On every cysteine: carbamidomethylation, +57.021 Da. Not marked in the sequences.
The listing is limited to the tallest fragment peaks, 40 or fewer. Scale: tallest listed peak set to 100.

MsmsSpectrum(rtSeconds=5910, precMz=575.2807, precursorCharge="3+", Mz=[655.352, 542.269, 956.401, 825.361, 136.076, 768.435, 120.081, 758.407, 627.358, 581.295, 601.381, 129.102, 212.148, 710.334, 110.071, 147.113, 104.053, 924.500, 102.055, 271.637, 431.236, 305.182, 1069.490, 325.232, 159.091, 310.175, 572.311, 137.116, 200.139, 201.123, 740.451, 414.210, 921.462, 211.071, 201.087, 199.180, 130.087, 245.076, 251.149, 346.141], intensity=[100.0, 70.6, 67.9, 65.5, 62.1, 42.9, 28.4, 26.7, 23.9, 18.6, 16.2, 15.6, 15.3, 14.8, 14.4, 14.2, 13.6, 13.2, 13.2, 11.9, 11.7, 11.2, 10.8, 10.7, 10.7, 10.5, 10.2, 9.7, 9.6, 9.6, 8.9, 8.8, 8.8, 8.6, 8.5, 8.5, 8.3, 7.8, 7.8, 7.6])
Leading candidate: RGEAQLLMN[Deamidated]EFESAK 99%
Mods: deamidation on N9 | Molecular formula: C73H118N20O26S | Monoisotopic mass: 1722.8247 Da | Share of listed intensity explained: 69% | Bonds covered: 9 of 14 | Protein: Peptidyl-prolyl cis-trans isomerase FKBP5 (FKBP5, Q13451) | Protein positions: 357-371 | Protein's organism: Homo sapiens | Measured neutral mass: 1722.820 Da | Order taken from the database: R1-A4, F11-E12, S13-A14
Annotation:
* 147.113 = y1
* 305.182 = y3
* 581.295 = y5
* 710.334 = y6
* 825.361 = y7
* 956.401 = y8
* 1069.490 = y9
* 414.210 = b4
* 542.269 = b5
* 271.637 = b5 2+
* 655.352 = b6
* 768.435 = b7
* 129.102 = y1-H2O
* 130.087 = y1-NH3
* 200.139 = y2-H2O
* 201.123 = y2-NH3
* 627.358 = a6
* 201.087 = int(EA)
* 245.076 = int(N[Deamidated]E)
* 102.055 = immonium E
* 104.053 = immonium M
* 120.081 = immonium F

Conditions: Taxon: Homo sapiens. Experimental condition: material: prostate tissue, FFPE radical prostatectomy; extract: whole cell protein extract, FASP digest; method: super-SILAC spike-in, SAX fractionation, Q Exactive. Digestion protease: trypsin. Fragment ions were generated by HCD.